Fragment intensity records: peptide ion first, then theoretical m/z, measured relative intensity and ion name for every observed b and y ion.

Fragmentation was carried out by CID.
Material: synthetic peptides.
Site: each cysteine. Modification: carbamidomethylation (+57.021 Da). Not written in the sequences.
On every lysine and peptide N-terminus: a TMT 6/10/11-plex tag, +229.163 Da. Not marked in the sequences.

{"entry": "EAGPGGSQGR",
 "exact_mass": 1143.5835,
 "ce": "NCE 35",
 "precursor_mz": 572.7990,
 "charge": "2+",
 "mz_array": [175.1190,232.1404,281.1406,329.6670,358.1777,359.2128,360.1990,393.6963,430.2499,447.2310,487.2714,504.2525,561.2739,584.3242,641.3456,658.3267,698.3671,715.3482,785.3991,786.3853,913.4577,970.4791],
 "intensity_array": [150,90,30,50,40,670,110,80,510,60,610,140,140,50,240,360,360,680,330,1000,290,290],
 "assignment": ["y1","y2","y6++","y7++","y8++","b1","y3","y9++","b2","y4","b3","y5","y6","b4","b5","y7","b6","y8","b7","y9","b8","b9"]}

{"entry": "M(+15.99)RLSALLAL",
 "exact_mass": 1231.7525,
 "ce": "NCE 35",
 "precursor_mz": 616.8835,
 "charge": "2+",
 "mz_array": [203.1390,316.2231,402.7336,459.2756,500.3443,515.8177,533.3067,551.3362,587.3763,804.4599,856.5615,917.5440,1030.6281,1101.6652],
 "intensity_array": [30,10,40,180,10,850,20,1000,30,20,10,110,90,20],
 "assignment": ["y2","y3","b5++","b6++","y5","b7++","b2","b8++","y6","b5","y8","b6","b7","b8"]}

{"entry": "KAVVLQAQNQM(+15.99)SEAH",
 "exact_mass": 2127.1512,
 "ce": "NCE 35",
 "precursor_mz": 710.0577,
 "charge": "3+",
 "mz_array": [227.1139,329.7362,379.2704,428.8047,443.1885,485.3467,549.3760,584.8945,587.4281,590.2239,648.9238,686.3197,757.5336,769.9746,771.3725,832.3254,843.4923,856.6021,887.0083,951.5296,960.3840,969.6861,987.0482,1031.4211,1097.7446,1168.7819],
 "intensity_array": [42,42,167,188,42,188,354,208,62,62,292,21,42,167,42,83,104,62,62,250,21,42,1000,83,42,21],
 "assignment": ["y2","b2++","b3++","b4++","y4","b5++","b6++","b7++","b1","y5","b8++","y12++","b3","b10++","y14++","y7","b11++","b4","b12++","b13++","y8","b5","b14++","y9","b6","b7"]}

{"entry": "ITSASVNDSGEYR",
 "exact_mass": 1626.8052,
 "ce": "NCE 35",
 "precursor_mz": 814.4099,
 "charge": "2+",
 "mz_array": [338.1823,343.2543,444.3019,513.7280,524.2463,531.3340,602.3711,611.2784,689.4031,726.3053,788.4716,840.3483,902.5145,939.4166,1017.5414,1026.4487,1097.4858,1104.5735,1161.5948,1184.5178,1285.5656,1290.6375,1453.7008],
 "intensity_array": [310,150,80,30,20,100,130,1000,130,40,90,70,80,50,880,150,90,40,30,130,380,270,60],
 "assignment": ["y2","b1","b2","y9++","y4","b3","b4","y5","b5","y6","b6","y7","b7","y8","b8","y9","y10","b9","b10","y11","y12","b11","b12"]}